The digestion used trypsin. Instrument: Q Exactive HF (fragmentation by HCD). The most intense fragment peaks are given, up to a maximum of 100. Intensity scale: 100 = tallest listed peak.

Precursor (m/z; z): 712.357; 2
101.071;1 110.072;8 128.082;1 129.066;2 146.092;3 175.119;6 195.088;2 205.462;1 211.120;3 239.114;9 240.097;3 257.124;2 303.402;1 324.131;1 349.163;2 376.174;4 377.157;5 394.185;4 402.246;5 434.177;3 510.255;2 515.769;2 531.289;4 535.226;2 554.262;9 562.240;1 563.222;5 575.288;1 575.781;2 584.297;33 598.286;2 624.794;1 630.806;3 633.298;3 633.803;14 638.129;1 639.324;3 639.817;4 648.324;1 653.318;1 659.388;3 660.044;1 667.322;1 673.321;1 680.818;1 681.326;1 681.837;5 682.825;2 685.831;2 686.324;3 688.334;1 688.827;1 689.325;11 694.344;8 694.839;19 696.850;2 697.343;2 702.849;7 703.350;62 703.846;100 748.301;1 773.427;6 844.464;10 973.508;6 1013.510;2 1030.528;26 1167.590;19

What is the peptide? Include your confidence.
QQHGEANKENIR
Confidence in the match: 99%

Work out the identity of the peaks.
175.119 y1
402.246 y3
531.289 y4
659.388 y5
773.427 y6
844.464 y7
973.508 y8
1030.528 y9
515.769 y9²⁺
1167.590 y10
584.297 y10²⁺
648.324 y11²⁺
257.124 b2
394.185 b3
1013.510 y9-NH3
575.288 y10-H2O²⁺
575.781 y10-NH3²⁺
639.324 y11-H2O²⁺
639.817 y11-NH3²⁺
239.114 b2-H2O
240.097 b2-NH3
376.174 b3-H2O
377.157 b3-NH3
434.177 b4-NH3
562.240 b5-H2O
563.222 b5-NH3
748.301 b7-NH3
101.071 a1
703.350 precursor-H2O²⁺
703.846 precursor-NH3²⁺
195.088 internal-HG
324.131 internal-HGE
110.072 H immonium

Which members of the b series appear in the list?
b2 and b3.

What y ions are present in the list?
y1, y3, y4, y5, y6, y7, y8, y9, y10 and y11.

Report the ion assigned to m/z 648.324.
m/z 648.324 corresponds to y11²⁺, i.e. the last 11 residues (QHGEANKENIR), charge 2+.

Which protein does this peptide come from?
Pre-mRNA-splicing factor SPF27 (BCAS2, O75934), residues 211 to 222.